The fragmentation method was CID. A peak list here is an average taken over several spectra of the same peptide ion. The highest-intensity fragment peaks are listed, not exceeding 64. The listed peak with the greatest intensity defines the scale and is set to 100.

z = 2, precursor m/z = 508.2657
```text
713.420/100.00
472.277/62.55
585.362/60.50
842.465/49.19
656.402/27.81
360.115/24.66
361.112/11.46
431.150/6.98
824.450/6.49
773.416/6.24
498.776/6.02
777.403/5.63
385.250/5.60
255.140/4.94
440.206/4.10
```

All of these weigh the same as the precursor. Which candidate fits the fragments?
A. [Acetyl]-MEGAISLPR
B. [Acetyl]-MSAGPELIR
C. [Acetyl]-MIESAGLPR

Pick A, [Acetyl]-MEGAISLPR. Matching the b and y ions to the spectrum gives 8 for A, 1 for B and 2 for C.

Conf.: very strong, 99%
Marked peaks: y2-NH3 255.140, b3 360.115, y3 385.250, b4 431.150, y4 472.277, y5 585.362, y6 656.402, y7 713.420, y8-H2O 824.450, y8 842.465